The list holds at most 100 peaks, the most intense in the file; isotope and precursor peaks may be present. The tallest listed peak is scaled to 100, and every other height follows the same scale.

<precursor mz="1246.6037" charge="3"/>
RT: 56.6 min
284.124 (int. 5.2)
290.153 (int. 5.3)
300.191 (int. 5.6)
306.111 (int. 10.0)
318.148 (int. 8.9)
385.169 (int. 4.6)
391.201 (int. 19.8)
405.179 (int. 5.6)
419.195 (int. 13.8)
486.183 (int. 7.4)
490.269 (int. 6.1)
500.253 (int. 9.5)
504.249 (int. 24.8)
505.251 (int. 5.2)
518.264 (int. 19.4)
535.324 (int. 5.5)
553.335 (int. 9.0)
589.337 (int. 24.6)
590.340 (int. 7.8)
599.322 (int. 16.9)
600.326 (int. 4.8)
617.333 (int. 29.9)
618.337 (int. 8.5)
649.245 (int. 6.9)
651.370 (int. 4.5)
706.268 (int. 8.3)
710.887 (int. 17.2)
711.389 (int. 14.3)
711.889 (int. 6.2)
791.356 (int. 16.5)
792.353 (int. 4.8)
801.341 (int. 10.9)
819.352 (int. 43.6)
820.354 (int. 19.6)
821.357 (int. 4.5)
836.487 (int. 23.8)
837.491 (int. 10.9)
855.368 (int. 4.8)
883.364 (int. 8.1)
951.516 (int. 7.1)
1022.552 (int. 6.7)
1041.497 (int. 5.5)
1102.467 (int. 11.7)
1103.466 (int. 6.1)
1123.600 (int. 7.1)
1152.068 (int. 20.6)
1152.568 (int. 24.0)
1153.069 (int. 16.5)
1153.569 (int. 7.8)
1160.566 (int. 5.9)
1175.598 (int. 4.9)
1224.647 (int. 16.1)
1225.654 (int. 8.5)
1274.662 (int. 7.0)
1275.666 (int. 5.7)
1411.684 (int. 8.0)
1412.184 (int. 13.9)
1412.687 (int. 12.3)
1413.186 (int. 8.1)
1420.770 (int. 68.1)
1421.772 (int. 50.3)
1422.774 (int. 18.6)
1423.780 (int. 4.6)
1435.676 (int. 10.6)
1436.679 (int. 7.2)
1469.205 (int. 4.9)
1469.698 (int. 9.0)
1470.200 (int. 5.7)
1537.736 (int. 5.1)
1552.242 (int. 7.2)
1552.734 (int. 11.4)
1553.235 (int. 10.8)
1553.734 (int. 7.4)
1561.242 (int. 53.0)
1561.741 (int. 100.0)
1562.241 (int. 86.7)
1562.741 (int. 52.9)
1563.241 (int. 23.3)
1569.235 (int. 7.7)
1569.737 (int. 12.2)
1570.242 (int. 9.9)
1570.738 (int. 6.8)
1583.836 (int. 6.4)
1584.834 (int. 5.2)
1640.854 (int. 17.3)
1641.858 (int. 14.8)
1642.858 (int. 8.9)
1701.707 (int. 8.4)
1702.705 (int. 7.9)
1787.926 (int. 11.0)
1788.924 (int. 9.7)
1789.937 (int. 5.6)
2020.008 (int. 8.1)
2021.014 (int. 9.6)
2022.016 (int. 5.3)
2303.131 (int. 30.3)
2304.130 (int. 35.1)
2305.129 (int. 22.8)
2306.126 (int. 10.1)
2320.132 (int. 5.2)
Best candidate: VVTM[Oxidation]GIPSN[Deamidated]GEYGIPADTMFGYPVTTAN[Deamidated]GKYEIVK (confidence 90%)
Mods: oxidation on M4, deamidation on N9 and deamidation on N28
Chemical formula: C168H257N37O55S2
Theoretical neutral mass: 3736.7892 Da
Matched intensity: 78%
Bond coverage: 17 of 34
From protein: Malate dehydrogenase (mdh, Q0K8F5)
Protein positions: 262-296
Order not fixed by the main ion series: V1-T3, M4-G5, P7-S8, G10-I14, P15-D17, T18-M19, P23-V24, G29-K30, Y31-K35
Interpreted peaks: 1561.741 (y29²⁺ isotope), 1562.241 (y29²⁺ 2nd isotope), 1420.770 (y13), 1561.242 (y29²⁺), 1562.741 (y29²⁺ 3rd isotope), 1421.772 (y13 isotope), 2304.130 (y21 isotope), 2303.131 (y21), 617.333 (b6), 504.249 (b5), 589.337 (a6), 1152.568 (y21²⁺ isotope), 836.487 (y7), 2305.129 (y21 2nd isotope), 1152.068 (y21²⁺), 1422.774 (y13 2nd isotope), 1640.854 (y15), 710.887 (y13²⁺), 599.322 (b6-H2O), 1153.069 (y21²⁺ 2nd isotope), 1224.647 (y11), 1641.858 (y15 isotope), 711.389 (y13²⁺ isotope), 1412.184 (y26²⁺ isotope), 419.195 (internal TM[Oxidation]GI), 1412.687 (y26²⁺ 2nd isotope), 1552.734 (y29-H2O²⁺ isotope), 1787.926 (y16), 837.491 (y7 isotope), 1553.235 (y29-H2O²⁺ 2nd isotope), 1435.676 (b14), 2306.126 (y21 3rd isotope), 306.111 (internal TM[Oxidation]G), 1788.924 (y16 isotope), 2021.014 (y18 isotope), 553.335 (b6-CH4SO), 1469.698 (y27²⁺ isotope), 318.148 (internal M[Oxidation]GI), 1642.858 (y15 2nd isotope), 618.337 (b6 isotope), 1225.654 (y11 isotope), 1413.186 (y26²⁺ 3rd isotope), 2020.008 (y18), 1411.684 (y26²⁺), 1153.569 (y21²⁺ 3rd isotope), 590.340 (a6 isotope), 486.183 (internal PSN[Deamidated]GE), 1553.734 (y29-H2O²⁺ 3rd isotope), 1552.242 (y29-H2O²⁺), 1436.679 (b14 isotope), 1123.600 (y10), 951.516 (y8), 649.245 (internal PSN[Deamidated]GEY), 1022.552 (y9), 1583.836 (y14), 711.889 (y13²⁺ 2nd isotope), 1470.200 (y27²⁺ 2nd isotope), 405.179 (internal VTM[Oxidation]G), 300.191 (b3), 1789.937 (y16 2nd isotope), 2022.016 (y18 2nd isotope), 284.124 (internal PAD), 1584.834 (y14 isotope), 505.251 (b5 isotope), 1469.205 (y27²⁺), 600.326 (b6-H2O isotope), 385.169 (internal PADT), 1423.780 (y13 3rd isotope), 651.370 (y5)

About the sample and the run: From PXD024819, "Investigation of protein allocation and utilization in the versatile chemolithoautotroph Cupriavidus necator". The sample analysed here came from Cupriavidus necator H16. The sample: strain: H16 (DSM 428); genome: GCA_000009285.2; material: whole cells; setting: chemostat steady state; medium: minimal medium, ammonium limitation (fructose carbon source); dilution rate: 0.20 per hour. Protease for the digest: trypsin. Fragmentation by HCD; spectra measured on Q Exactive HF.